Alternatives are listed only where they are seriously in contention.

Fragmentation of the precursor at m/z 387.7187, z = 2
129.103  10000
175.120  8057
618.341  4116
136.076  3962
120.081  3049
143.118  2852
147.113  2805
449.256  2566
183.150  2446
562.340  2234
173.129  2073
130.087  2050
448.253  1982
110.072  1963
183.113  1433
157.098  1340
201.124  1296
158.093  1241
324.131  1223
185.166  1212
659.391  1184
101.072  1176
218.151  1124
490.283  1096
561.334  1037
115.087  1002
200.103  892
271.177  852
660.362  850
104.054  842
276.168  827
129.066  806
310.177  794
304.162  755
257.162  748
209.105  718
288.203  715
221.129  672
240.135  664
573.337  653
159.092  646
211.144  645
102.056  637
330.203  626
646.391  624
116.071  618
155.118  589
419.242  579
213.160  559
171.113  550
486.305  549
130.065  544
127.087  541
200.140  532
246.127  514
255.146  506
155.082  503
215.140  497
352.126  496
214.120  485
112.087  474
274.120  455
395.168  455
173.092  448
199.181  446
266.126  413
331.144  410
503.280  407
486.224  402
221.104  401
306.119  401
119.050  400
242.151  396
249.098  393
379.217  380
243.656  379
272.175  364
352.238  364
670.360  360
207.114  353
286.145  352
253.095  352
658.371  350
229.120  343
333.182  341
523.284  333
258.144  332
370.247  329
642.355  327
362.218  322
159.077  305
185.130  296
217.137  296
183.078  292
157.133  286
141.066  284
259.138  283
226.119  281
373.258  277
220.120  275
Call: GVGAAMIR
Confidence: high
Modifications: none
Elemental formula: C32H59N11O9S
Calculated mass: 773.4218 Da
Error: +1.4 ppm
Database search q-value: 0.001
Species: Neurospora crassa
Peaks accounted for: 175.120 = y1, 288.203 = y2, 419.242 = y3, 490.283 = y4, 618.341 = y6, 157.098 = b2, 214.120 = b3, 158.093 = y1-NH3, 271.177 = y2-NH3, 129.103 = a2, 200.103 = int(GAA), 331.144 = int(GAAM), 104.054 = imm. M, 112.087 = imm. R-NH3

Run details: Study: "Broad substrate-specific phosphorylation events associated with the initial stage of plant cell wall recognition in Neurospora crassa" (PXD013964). The sample under study is from Neurospora crassa. Protein digestion was performed with trypsin. The experiment used Q Exactive as its mass spectrometer.